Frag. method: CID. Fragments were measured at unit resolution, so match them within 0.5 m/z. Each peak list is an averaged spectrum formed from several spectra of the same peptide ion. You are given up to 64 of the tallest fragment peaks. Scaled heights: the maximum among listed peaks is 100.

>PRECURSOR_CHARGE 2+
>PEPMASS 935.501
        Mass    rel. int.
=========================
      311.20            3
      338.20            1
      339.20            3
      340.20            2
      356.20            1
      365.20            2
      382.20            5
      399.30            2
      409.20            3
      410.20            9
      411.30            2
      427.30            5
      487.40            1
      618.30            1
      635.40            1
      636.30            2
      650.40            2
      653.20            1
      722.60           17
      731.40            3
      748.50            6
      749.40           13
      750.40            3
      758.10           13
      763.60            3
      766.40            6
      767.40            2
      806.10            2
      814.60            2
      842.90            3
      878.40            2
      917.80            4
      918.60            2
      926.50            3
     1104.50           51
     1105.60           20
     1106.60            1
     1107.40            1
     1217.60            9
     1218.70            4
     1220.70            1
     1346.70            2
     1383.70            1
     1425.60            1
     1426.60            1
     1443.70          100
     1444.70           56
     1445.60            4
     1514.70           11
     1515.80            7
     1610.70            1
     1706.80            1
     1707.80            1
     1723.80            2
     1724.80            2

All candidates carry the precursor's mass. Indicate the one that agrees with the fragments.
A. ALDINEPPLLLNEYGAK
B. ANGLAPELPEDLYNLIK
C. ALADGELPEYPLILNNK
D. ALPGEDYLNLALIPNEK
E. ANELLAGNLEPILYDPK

B fits best. Counting the matched b and y ions gives 1 for A, 22 for B, 4 for C, 5 for D and 5 for E.

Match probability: 99%
Peak assignments:
763.60	y6
878.40	y7 +D
1104.50	y9 +PE
1217.60	y10 +L
1443.70	y12 +PE
722.60	y12^2+
1514.70	y13 +A
758.10	y13^2+
842.90	y15^2+ +GL
427.30	b5
766.40	b8 +PEL
1610.70	b15
1723.80	b16 +I
339.20	b4-17
409.20	b5-18
410.20	b5-17
636.30	b7-17
1706.80	b16-17
926.50	p-18^2+
411.30	b5-17 M+1
767.40	b8 M+1
1105.60	y9 M+1
1218.70	y10 M+1
1444.70	y12 M+1
1515.80	y13 M+1
1707.80	b16-17 M+1
1724.80	b16 M+1